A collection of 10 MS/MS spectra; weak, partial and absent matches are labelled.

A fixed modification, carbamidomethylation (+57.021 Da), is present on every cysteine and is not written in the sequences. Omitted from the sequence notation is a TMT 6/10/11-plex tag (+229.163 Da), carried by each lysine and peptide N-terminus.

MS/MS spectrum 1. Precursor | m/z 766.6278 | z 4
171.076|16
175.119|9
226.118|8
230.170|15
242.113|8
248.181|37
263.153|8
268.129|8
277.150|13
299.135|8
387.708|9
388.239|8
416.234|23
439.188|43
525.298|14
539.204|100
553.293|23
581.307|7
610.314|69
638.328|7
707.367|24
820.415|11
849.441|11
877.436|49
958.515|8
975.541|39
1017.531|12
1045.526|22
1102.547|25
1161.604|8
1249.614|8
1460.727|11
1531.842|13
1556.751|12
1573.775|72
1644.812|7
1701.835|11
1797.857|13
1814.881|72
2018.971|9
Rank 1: no reliable match

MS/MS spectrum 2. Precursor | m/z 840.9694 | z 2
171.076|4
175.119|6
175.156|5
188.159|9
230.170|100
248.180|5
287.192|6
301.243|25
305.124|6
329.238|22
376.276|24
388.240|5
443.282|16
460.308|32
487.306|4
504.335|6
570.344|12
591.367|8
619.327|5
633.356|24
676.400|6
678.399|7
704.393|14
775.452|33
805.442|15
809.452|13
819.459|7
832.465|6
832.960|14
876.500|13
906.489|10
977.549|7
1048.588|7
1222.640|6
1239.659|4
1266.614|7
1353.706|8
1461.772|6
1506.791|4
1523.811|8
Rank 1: VNW(+3.99)ATTPSSQK (very likely)
Matched peaks: 376.276 y1 | 504.335 y2 | 591.367 y3 | 678.399 y4 | 775.452 y5 | 876.500 y6 | 977.549 y7 | 1048.588 y8 | 329.238 b1 | 443.282 b2 | 633.356 b3 | 704.393 b4 | 805.442 b5 | 906.489 b6 | 487.306 y2-NH3 | 301.243 a1 | 676.400 a4 | 305.124 internal-NW(+3.99) | 230.170 tag ion

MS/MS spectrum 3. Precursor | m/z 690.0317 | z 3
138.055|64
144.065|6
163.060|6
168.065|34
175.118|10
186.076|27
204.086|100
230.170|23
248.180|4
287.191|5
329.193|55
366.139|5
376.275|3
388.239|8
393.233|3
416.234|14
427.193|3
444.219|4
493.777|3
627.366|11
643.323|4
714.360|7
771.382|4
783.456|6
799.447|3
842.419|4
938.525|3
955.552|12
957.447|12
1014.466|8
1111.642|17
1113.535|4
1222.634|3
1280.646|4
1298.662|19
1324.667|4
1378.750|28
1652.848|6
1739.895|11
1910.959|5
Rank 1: GEP(+15.99)GGAGADGVPGKDGPR (likely)
Matched peaks: 175.118 y1 | 329.193 y3 | 444.219 y4 | 955.552 y7 | 1111.642 y9 | 1652.848 y16 | 287.191 b1 | 416.234 b2 | 643.323 b5 | 714.360 b6 | 771.382 b7 | 842.419 b8 | 957.447 b9 | 1014.466 b10 | 1113.535 b11 | 1739.895 b15 | 427.193 y4-NH3 | 938.525 y7-NH3 | 388.239 a2 | 627.366 internal-PGKD | 230.170 tag ion

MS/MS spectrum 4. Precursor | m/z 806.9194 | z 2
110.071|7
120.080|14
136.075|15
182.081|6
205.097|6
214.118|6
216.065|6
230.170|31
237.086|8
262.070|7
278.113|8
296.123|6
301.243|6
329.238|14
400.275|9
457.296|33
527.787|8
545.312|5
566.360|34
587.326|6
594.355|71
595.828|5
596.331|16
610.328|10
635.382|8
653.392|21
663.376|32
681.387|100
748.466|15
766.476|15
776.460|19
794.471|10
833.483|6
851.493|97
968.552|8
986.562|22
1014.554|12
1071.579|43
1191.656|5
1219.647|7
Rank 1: VAGHSLGYGFVNY (near certain)
Matched peaks: 182.081 y1 | 296.123 y2 | 329.238 b1 | 400.275 b2 | 457.296 b3 | 594.355 b4 | 681.387 b5 | 794.471 b6 | 851.493 b7 | 1014.554 b8 | 1071.579 b9 | 278.113 y2-H2O | 663.376 b5-H2O | 776.460 b6-H2O | 833.483 b7-H2O | 301.243 a1 | 566.360 a4 | 653.392 a5 | 766.476 a6 | 986.562 a8 | 205.097 internal-GF | 214.118 internal-VN | 110.071 imm H | 120.080 imm F | 136.075 imm Y | 230.170 tag ion

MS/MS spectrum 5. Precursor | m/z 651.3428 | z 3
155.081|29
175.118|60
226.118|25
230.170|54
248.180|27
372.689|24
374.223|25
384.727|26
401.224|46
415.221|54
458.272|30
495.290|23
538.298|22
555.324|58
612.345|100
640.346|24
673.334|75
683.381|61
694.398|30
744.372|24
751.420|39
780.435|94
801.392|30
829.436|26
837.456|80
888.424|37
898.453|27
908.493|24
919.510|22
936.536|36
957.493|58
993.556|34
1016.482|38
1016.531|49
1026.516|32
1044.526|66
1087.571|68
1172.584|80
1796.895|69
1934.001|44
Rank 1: RGSP(+15.99)GEAGSAGPAGPP(+15.99)GLR (likely)
Matched peaks: 175.118 y1 | 458.272 y4 | 555.324 y5 | 612.345 y6 | 683.381 y7 | 780.435 y8 | 837.456 y9 | 908.493 y10 | 829.436 b6 | 415.221 b6(2+) | 957.493 b8 | 1044.526 b9 | 1172.584 b11 | 538.298 y5-NH3 | 1026.516 b9-H2O | 1016.531 a9 | 155.081 internal-GP | 226.118 internal-AGP | 230.170 tag ion

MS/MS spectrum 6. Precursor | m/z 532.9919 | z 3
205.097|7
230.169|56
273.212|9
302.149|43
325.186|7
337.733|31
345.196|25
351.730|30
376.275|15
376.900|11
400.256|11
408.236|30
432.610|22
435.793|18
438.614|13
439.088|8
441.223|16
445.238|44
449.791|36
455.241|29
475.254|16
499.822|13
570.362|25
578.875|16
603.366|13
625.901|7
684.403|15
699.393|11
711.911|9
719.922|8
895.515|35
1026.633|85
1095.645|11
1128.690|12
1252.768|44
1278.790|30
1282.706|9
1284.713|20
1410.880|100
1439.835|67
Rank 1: DKPVQIRPW (near certain)
Matched peaks: 205.097 y1 | 302.149 y2 | 699.393 y5 | 895.515 y7 | 1252.768 y8 | 345.196 b1 | 351.730 b2(2+) | 400.256 b3(2+) | 449.791 b4(2+) | 1026.633 b5 | 570.362 b6(2+) | 441.223 y3-NH3 | 1278.790 b7-NH3 | 325.186 internal-PVQ | 230.169 tag ion

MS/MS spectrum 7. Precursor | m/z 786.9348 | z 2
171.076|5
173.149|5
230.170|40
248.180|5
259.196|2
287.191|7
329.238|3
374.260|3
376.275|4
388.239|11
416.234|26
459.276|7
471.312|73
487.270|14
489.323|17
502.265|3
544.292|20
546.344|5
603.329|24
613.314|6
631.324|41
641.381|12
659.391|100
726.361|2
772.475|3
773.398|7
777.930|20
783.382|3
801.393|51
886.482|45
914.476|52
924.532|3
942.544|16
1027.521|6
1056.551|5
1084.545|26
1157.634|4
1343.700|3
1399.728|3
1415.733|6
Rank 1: GEAGSP(+15.99)GIP(+15.99)GP(+15.99)K (likely)
Matched peaks: 376.275 y1 | 489.323 y2 | 546.344 y3 | 659.391 y4 | 772.475 y5 | 942.544 y7 | 1157.634 y10 | 287.191 b1 | 416.234 b2 | 487.270 b3 | 544.292 b4 | 631.324 b5 | 801.393 b7 | 914.476 b8 | 1027.521 b9 | 1084.545 b10 | 471.312 y2-H2O | 641.381 y4-H2O | 613.314 b5-H2O | 726.361 b6-H2O | 783.382 b7-H2O | 259.196 a1 | 388.239 a2 | 459.276 a3 | 603.329 a5 | 773.398 a7 | 886.482 a8 | 1056.551 a10 | 777.930 p-H2O(2+) | 171.076 internal-P(+15.99)G | 230.170 tag ion

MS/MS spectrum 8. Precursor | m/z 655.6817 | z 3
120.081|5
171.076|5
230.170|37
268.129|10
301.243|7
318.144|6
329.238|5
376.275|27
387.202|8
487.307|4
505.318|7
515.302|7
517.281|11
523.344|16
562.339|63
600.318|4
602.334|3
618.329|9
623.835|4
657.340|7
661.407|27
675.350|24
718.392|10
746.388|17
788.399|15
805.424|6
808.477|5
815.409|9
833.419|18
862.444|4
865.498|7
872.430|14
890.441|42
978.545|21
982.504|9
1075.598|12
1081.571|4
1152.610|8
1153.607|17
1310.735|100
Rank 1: TGETGASGPP(+15.99)GFVGEK (very likely)
Matched peaks: 376.275 y1 | 505.318 y2 | 562.339 y3 | 661.407 y4 | 808.477 y5 | 865.498 y6 | 978.545 y7 | 1075.598 y8 | 517.281 b3 | 618.329 b4 | 675.350 b5 | 746.388 b6 | 833.419 b7 | 890.441 b8 | 487.307 y2-H2O | 600.318 b4-H2O | 657.340 b5-H2O | 815.409 b7-H2O | 872.430 b8-H2O | 718.392 a6 | 805.424 a7 | 862.444 a8 | 171.076 internal-P(+15.99)G | 268.129 internal-GPP(+15.99) | 318.144 internal-P(+15.99)GF | 120.081 imm F | 230.170 tag ion

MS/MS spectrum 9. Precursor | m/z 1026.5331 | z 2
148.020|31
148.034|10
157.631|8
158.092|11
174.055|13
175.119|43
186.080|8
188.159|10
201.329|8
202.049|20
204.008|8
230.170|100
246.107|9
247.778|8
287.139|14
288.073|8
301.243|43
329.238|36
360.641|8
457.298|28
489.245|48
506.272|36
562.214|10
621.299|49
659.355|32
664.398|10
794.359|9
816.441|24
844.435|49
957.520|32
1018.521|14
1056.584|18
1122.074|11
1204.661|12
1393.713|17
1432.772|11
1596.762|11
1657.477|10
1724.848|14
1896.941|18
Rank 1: VQSDGQIVFIDDW(+31.99)IR (very likely)
Matched peaks: 175.119 y1 | 506.272 y3 | 621.299 y4 | 1393.713 y11 | 329.238 b1 | 457.298 b2 | 659.355 b4 | 844.435 b6 | 957.520 b7 | 1056.584 b8 | 158.092 y1-NH3 | 489.245 y3-NH3 | 301.243 a1 | 816.441 a6 | 562.214 internal-IDDW(+31.99) | 230.170 tag ion

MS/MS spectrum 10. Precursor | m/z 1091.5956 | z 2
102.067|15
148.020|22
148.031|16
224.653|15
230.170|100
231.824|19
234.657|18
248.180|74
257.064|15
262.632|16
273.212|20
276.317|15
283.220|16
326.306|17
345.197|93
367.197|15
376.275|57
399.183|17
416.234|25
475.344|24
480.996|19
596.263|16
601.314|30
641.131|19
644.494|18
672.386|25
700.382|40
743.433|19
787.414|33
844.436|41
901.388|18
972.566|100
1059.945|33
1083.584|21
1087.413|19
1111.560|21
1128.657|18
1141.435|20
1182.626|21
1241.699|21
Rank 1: GEQGVSGPP(+15.99)GVP(+15.99)GQAQVK (likely)
Matched peaks: 376.275 y1 | 475.344 y2 | 972.566 y7 | 1128.657 y9 | 1241.699 y10 | 416.234 b2 | 601.314 b4 | 700.382 b5 | 787.414 b6 | 844.436 b7 | 1111.560 b10 | 672.386 a5 | 367.197 internal-PP(+15.99)GV | 230.170 tag ion

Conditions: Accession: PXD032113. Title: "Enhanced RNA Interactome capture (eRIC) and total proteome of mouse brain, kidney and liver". The sample material stems from Mus musculus. Ex vivo enhanced RNA interactome capture (eRIC) was used to define the RNA-bound proteomes of mouse brain, kidney and liver, comparing UV-crosslinked organ cryosections with non-crosslinked controls and with the total proteome input. Peptides were produced with trypsin as the protease. Acquisition instrument: Orbitrap Fusion Lumos.